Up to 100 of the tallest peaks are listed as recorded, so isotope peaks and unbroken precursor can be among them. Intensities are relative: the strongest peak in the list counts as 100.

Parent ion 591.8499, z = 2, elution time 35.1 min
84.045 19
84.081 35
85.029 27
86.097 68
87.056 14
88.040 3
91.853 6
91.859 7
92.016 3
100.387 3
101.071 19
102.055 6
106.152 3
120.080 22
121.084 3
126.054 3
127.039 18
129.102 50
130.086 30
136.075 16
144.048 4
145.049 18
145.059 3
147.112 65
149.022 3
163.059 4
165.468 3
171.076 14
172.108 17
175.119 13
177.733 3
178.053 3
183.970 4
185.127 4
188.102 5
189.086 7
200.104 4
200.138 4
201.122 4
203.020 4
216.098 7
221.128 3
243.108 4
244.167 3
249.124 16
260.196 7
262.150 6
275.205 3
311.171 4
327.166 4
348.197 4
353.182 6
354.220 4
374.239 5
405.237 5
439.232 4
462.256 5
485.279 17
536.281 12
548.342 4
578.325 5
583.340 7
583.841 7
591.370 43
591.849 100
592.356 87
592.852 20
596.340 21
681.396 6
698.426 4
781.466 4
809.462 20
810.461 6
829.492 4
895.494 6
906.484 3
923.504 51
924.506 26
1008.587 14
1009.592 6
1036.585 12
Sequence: NTLRPVQNIK [confident, 99%]
Molecular formula: C51H91N17O15; Calculated monoisotopic mass: 1181.6881 Da; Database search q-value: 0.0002; Source protein: E3 ubiquitin-protein ligase HEL2 (HEL2, Q05580); Position in protein: 518-527; Organism: Saccharomyces cerevisiae; Neutral mass: 1181.685 Da; Residues whose order the peaks leave open: N1-T2, L3-R4, P5-Q7
Explained peaks: 591.849 (precursor(2+)), 86.097 (immonium L/I), 147.112 (y1), 923.504 (b8), 129.102 (y1-H2O), 84.081 (immonium K-NH3), 130.086 (y1-NH3), 924.506 (b8 13C), 809.462 (b7), 101.071 (immonium Q), 84.045 (immonium Q-NH3), 485.279 (b4), 1008.587 (a9), 87.056 (a1), 1036.585 (b9), 260.196 (y2), 216.098 (b2), 583.340 (precursor-NH3(2+)), 583.841 (precursor-NH3(2+) 13C), 810.461 (b7 13C), 1009.592 (a9 13C), 462.256 (b8(2+)), 374.239 (y3), 188.102 (a2), 405.237 (b7(2+)), 781.466 (a7), 439.232 (internal PVQN), 243.108 (internal QN), 311.171 (b3-H2O), 906.484 (b8-NH3)

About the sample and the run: The sample derives from Saccharomyces cerevisiae. Sample details: strain: S288c (ATCC 204508); material: tryptic digest of whole cells with spiked-in protein digests; spike-in mixture: sample 1. Digestion: trypsin. Data were collected with HCD fragmentation on Q Exactive.